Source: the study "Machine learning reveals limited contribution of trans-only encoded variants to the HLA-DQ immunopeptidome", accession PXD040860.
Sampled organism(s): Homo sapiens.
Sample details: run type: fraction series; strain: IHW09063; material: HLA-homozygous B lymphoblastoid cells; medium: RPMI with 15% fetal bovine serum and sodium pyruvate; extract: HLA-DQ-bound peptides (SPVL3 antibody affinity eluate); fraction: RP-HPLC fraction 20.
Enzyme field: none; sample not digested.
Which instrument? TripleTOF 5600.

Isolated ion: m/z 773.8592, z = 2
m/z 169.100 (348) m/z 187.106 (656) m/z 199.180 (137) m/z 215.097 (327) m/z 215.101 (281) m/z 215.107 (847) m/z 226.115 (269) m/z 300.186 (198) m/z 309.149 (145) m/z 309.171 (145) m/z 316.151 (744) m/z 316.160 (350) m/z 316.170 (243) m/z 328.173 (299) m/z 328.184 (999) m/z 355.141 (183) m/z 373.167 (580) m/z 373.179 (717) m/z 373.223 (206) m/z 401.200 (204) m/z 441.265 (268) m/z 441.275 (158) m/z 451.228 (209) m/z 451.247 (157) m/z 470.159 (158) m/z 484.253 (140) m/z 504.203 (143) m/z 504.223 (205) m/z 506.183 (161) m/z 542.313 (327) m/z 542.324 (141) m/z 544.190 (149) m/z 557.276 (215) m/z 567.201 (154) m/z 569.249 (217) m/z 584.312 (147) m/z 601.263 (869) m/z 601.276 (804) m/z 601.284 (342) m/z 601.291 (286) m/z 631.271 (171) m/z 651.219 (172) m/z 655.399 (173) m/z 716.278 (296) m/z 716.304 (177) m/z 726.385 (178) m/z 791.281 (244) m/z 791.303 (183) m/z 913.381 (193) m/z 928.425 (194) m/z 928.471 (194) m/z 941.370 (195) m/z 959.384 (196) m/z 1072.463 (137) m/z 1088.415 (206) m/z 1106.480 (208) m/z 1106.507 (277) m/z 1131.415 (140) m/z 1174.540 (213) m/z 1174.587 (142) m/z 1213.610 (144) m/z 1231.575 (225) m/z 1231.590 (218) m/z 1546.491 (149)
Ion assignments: 187.106 is a2, 215.101 is b2, 226.115 is GPA internal, 300.186 is a3, 316.151 is y3, 328.184 is b3, 373.167 is y4, 441.275 is b4, 504.203 is y5, 542.313 is b5, 601.263 is y6, 716.304 is y7, 726.385 is b7-H2O, 928.425 is b9-H2O, 1088.415 is y11-H2O, 1174.540 is b11, 1231.575 is b12
Sequence: DVIITDSSDPMGPAE (high, 99%)
PTMs: none
Formula: C64H103N15O27S
Precursor mass error: +11.0 ppm
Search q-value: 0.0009
Species: Homo sapiens
Order not shown by the fragments: D1-V2, D6-S8, P13-E15